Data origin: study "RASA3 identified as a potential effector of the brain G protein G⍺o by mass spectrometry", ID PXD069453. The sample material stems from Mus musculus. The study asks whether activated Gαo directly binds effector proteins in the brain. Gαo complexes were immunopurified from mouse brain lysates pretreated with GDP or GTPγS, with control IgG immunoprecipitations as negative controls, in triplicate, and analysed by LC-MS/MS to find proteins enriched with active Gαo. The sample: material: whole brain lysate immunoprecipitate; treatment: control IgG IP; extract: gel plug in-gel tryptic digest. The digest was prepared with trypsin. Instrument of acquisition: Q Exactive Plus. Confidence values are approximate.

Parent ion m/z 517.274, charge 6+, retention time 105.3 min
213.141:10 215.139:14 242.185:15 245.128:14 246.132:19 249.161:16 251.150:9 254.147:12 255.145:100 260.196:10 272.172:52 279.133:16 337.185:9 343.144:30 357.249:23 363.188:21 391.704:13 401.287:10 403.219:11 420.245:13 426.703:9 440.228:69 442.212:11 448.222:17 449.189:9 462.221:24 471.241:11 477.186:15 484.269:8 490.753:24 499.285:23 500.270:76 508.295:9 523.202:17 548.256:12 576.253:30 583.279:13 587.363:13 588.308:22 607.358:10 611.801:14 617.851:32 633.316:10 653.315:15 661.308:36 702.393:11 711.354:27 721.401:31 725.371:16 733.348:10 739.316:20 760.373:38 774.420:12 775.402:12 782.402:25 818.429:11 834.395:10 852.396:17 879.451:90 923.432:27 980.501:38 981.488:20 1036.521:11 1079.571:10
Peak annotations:
ion	m/z
y(2) +IK	260.196
y(3) +P	357.249
y(5) +AC[+57.0215]	588.308
y(6) +H	725.371
y(6)^2	363.188
y(7) +G	782.402
y(7)^2	391.704
y(8) +P	879.451
y(8)^2	440.228
y(9) +T	980.501
y(9)^2	490.753
y(10) +V	1079.571
y(13)^2 +PNM	711.354
b(6)	661.308
b(7) +V	760.373
b(8) +Y	923.432
b(8)^2	462.221
b(9) +L	1036.521
b(10)^2 +E	583.279
b(11)^2 +G	611.801
b(14)^2 +TLL	775.402
y(2)-H2O	242.185
b(3)-H2O	254.147
b(12)-H2O^2	653.315
int TL	215.139
int PNM	343.144
int PNMV	442.212
int KPNM	471.241
int SDHH	477.186
Call: ALSDHHVYLEGTLLKPNMVTPGHAC[+57.0215]PIK
ID confidence: firm
PTMs: carbamidomethylation on C25; Formula: C138H220N38O39S2; Calculated monoisotopic mass: 3097.5841 Da; Intensity explained: 50%; Protein: Fructose-bisphosphate aldolase C (Aldoc, P05063); Position in protein: 216-243; Organism: Mus musculus; Precursor neutral mass: 3097.600 Da